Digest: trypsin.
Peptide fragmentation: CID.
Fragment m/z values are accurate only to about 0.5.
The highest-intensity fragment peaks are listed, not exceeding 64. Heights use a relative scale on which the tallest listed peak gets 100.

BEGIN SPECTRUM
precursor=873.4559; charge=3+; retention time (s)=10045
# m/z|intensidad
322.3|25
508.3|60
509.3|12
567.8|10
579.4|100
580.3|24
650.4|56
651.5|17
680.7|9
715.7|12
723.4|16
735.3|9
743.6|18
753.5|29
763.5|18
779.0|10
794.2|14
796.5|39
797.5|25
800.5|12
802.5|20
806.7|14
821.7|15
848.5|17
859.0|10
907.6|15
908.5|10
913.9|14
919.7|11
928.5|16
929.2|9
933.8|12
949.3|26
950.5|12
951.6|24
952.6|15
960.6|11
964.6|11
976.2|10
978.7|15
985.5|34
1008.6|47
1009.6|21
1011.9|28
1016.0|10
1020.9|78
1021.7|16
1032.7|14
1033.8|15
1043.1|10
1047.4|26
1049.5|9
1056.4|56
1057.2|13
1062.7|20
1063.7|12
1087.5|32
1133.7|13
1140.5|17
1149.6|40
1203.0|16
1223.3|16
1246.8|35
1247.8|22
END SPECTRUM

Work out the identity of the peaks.
y2 +FR 322.3; y3 +W 508.3; y4 +A 579.4; y5 +A 650.4; y6 +L 763.5; y8 +GM 951.6; y9 +G 1008.6; y14++ 743.6; y15++ +A 779.0; y18++ +PVI 933.8; y24++ 1203.0; b8 753.5; b11 +PVI 1062.7; b12 +A 1133.7; b13 +I 1246.8; b20++ 928.5; b21++ +L 985.5; b22++ +A 1020.9; b23++ +A 1056.4; b16-H2O++ 715.7; b20-H2O++ 919.7; b21-H2O++ 976.2; y3 M+1 509.3; y4 M+1 580.3; y5 M+1 651.5; y8 M+1 952.6; y9 M+1 1009.6; b11 M+1 1063.7; b13 M+1 1247.8

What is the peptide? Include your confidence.
- TIPGAQGQPVIAIGGSYGGMLAAWFR [0.99]

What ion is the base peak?
m/z 579.4: y4, the last 4 residues (AWFR), charge 1+.

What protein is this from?
Lysosomal Pro-X carboxypeptidase (Prcp, Q7TMR0), residues 162 to 187.

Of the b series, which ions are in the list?
b8, b11, b12, b13, b20, b21, b22 and b23.